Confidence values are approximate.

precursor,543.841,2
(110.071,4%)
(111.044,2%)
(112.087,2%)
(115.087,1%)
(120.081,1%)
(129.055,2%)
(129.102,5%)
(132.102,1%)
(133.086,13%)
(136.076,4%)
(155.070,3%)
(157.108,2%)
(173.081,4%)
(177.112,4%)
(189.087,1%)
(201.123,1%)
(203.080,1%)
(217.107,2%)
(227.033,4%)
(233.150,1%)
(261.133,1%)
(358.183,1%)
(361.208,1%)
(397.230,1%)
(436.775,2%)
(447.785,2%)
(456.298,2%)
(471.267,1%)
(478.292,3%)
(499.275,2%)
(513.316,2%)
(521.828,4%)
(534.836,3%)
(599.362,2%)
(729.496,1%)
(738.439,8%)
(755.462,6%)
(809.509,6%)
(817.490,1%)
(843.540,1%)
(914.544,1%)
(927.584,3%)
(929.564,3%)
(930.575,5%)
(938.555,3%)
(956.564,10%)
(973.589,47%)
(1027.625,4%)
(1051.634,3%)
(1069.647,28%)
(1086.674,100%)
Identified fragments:
immonium R-NH3 112.087
y1 132.102
y2 233.150
b3 358.183
b4 471.267
b8++ 478.292
prec-H2O++ 534.836
b5 599.362
y6 729.496
b6-NH3 738.439
b6 755.462
y7 843.540
y8 930.575
b8-NH3 938.555
prec 1086.674
Proposed sequence: RSNLKRVTL (90%)
PTMs: none
Elemental formula: C46H87N17O13
Theoretical neutral mass: 1085.6669 Da
Matched intensity: 44%
Cleavages seen: 8 of 8
Residues the ladder does not order: none

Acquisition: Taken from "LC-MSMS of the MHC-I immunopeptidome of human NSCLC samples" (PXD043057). The origin of the sample is Homo sapiens. Conditions of this sample: material: lung tumor tissue; clinical group: non-small cell lung carcinoma; extract: MHC class I immunoprecipitation (W6/32), eluted peptides. A protease was not used on the sample before the peptides were measured. Run on orbitrap.